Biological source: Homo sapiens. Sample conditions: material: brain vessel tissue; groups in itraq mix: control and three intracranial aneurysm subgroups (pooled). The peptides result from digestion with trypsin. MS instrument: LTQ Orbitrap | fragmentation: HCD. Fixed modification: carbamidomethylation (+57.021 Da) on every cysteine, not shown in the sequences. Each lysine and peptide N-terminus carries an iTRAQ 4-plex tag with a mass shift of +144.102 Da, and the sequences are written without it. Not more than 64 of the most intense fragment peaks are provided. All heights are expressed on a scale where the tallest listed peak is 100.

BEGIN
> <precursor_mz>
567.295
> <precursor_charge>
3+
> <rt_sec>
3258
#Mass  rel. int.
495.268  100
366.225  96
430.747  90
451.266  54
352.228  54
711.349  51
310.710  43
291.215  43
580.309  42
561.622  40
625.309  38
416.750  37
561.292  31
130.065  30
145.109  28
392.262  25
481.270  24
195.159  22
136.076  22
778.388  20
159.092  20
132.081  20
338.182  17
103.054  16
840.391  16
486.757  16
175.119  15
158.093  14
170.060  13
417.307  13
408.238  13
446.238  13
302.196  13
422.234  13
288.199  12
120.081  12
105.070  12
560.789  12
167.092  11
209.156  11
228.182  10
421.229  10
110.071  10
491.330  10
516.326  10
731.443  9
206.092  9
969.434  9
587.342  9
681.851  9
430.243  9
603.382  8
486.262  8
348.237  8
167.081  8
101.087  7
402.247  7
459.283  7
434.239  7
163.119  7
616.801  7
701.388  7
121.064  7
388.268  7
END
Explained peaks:
136.076	Imm-Y
145.109	cleaved tag
158.093	y1-NH3+
159.092	Imm-W
175.119	y1+
209.156	b1++
302.196	b2++
338.182	y2+
366.225	b3++
417.307	b1+
422.234	b4-NH3++
430.747	b4++
434.239	y3-NH3+
451.266	y3+
486.262	b5-H2O++
486.757	b5-NH3++
495.268	b5++
560.789	b6++
561.292	precursor-H2O+++
561.622	precursor-NH3+++
580.309	y4+
603.382	b2+
616.801	b7-NH3++
625.309	b7++
681.851	b8++
711.349	y5+
731.443	b3+
840.391	y6+
969.434	y7+
Potential peptides:
#1 KWQEEMELYR [99%]
From protein: Apolipoprotein A-I (APOA1, P02647)
Residues: 131-140
Species: Homo sapiens
Precursor neutral mass: 1698.863 Da
Order not fixed by the main ion series: none